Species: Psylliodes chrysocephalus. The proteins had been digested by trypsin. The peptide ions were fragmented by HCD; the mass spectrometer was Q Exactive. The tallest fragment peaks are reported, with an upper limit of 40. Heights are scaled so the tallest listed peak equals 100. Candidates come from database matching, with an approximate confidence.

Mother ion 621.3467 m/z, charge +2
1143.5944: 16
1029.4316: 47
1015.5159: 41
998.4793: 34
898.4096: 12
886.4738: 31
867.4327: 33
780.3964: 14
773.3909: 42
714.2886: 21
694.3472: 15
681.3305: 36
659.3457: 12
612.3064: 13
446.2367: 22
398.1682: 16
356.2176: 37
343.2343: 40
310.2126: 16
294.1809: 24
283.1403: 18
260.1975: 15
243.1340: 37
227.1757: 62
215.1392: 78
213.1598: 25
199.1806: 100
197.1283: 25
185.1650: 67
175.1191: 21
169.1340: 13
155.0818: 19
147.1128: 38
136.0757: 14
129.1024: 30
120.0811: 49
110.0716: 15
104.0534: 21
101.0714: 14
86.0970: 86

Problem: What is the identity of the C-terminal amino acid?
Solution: K, that is, lysine.

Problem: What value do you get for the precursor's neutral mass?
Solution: Multiplying (m/z − 1.00728) by 2 gives a neutral mass of 1240.679 Da.

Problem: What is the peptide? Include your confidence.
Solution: LLEINNVNNAK (prob. 0.99)

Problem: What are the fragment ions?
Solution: 86.0970 imm. L/I; 129.1024 y(1)-H2O; 147.1128 y(1); 199.1806 a(2); 227.1757 b(2); 356.2176 b(3); 446.2367 y(4); 659.3457 y(6); 773.3909 y(7); 886.4738 y(8); 1015.5159 y(9)

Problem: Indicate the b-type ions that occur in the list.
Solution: b2 and b3.

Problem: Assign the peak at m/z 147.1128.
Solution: The peak at m/z 147.1128 is y(1): the last residue (K), charge 1+.

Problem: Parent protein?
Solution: Glycoside hydrolase family 28 (PSYICH_LOCUS10387, A0A9P0D4B9), residues 130 to 140.

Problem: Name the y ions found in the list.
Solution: y1, y4, y6, y7, y8 and y9.